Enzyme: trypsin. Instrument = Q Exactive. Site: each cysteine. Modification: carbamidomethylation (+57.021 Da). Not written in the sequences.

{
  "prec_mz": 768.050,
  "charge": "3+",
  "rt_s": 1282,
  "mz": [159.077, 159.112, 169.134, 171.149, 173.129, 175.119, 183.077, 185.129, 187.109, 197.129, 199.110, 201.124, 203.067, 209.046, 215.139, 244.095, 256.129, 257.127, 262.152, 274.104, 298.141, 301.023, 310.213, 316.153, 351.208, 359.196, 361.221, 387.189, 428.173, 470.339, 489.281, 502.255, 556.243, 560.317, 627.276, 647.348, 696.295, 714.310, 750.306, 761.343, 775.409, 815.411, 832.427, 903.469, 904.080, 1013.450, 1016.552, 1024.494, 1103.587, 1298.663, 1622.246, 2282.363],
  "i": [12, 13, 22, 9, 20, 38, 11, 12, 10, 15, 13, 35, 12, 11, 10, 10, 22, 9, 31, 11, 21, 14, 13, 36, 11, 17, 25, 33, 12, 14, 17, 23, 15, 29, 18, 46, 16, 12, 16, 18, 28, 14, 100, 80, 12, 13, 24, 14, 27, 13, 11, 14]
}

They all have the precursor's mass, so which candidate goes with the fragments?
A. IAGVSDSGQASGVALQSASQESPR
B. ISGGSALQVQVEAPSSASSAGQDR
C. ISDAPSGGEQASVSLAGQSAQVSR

C
b and y ions matched in the spectrum: 2 for A, 2 for B and 15 for C.

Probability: 0.99
Explained peaks:
159.077  AS internal
159.112  SV-CO internal
173.129  a2
175.119  y1
185.129  LA internal
187.109  SV internal
201.124  b2
203.067  SD internal
244.095  GGE internal
256.129  APS internal
257.127  AGQ internal
262.152  y2
274.104  SDA internal
298.141  b3-H2O
316.153  b3
359.196  a4
361.221  y3
387.189  b4
489.281  y4
560.317  y5
647.348  y6
775.409  y7
815.411  y8-NH3
832.427  y8
903.469  y9
1013.450  b11
1016.552  y10
1103.587  y11